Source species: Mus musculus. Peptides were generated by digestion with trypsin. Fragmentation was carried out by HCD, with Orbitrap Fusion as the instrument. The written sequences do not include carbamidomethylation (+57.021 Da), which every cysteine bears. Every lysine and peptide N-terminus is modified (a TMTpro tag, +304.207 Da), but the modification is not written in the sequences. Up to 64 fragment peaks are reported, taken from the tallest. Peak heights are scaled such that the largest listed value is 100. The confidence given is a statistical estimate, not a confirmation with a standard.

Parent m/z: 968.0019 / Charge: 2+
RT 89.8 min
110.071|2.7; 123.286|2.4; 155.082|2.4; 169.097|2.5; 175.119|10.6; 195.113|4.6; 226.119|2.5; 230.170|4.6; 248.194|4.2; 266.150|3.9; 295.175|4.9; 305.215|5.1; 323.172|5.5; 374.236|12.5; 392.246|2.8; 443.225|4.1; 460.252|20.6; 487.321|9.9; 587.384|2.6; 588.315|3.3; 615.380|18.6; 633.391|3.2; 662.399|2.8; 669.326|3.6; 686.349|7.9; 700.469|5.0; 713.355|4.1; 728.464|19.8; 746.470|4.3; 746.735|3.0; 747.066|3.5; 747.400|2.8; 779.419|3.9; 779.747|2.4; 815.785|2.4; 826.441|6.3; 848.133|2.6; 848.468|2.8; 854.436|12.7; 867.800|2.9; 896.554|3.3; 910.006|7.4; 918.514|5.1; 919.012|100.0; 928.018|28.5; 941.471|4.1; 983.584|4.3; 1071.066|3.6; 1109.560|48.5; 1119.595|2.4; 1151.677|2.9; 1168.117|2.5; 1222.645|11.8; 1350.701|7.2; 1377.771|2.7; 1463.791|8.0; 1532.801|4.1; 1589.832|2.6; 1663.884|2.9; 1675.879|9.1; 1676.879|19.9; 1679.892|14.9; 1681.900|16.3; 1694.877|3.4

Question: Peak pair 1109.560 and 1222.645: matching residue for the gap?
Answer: They sit 113.085 apart, and that matches leucine or isoleucine (L/I) (residue mass 113.084).

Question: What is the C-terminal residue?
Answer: That is arginine (R).

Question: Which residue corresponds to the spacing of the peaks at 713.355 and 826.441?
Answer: The gap comes to 113.086. The residue that fits is leucine or isoleucine (L/I), residue mass 113.084.

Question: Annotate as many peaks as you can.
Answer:
175.119  y1
460.252  y4
686.349  y6
854.436  y8
941.471  y9
1109.560  y11
1222.645  y12
1350.701  y13
1463.791  y14
713.355  b3
826.441  b4
443.225  y4-NH3
669.326  y6-NH3
487.321  b2-H3PO4
615.380  b3-H3PO4
728.464  b4-H3PO4
896.554  b6-H3PO4
983.584  b7-H3PO4
1151.677  b9-H3PO4
1377.771  b11-H3PO4
919.012  p-H3PO4²⁺
169.097  PA internal
266.150  PAP internal
305.215  tag ion

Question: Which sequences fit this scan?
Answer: S(ph)LQLPASPAPEPSTR
How sure: 0.99

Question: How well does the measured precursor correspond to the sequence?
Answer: By calculation the m/z is 967.9990, which means an error of +3.0 ppm.

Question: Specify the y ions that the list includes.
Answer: y1, y4, y6, y8, y9, y11, y12, y13 and y14.

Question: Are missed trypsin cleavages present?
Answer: No missed cleavages.

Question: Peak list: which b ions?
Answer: b3 and b4.